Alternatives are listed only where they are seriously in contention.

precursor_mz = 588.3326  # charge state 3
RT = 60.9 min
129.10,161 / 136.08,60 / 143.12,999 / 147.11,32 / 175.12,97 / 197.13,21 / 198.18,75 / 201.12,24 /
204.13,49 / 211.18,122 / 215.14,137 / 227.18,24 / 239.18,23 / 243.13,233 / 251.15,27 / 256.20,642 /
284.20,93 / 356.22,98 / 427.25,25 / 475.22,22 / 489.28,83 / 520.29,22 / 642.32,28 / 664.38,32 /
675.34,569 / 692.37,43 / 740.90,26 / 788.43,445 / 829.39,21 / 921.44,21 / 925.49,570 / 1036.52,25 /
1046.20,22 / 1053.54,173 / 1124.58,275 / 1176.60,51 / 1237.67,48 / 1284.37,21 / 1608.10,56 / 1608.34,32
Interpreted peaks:
143.12 → a(1)
175.12 → y(1)
201.12 → int TV
215.14 → int LE-CO
227.18 → int IL
243.13 → int LE
251.15 → int HL
256.20 → a(2)
284.20 → b(2)
356.22 → int ILE
427.25 → int LEIA
489.28 → y(4)
675.34 → y(6)
788.43 → y(7)
925.49 → y(8)
1036.52 → y(9)-NH3
1053.54 → y(9)
1124.58 → y(10)
1237.67 → y(11)
Top hit: (cam)-LILEIAQHLGENTVR
P(correct): 70%
Competing matches: something unlisted (confidence 30%)
Measured neutral mass: 1761.976 Da

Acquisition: Organism(s): Schistosoma mansoni. The sample: material: esophageal fragment; time: adult, 45 days after mouse infection. Protein digestion was performed with trypsin.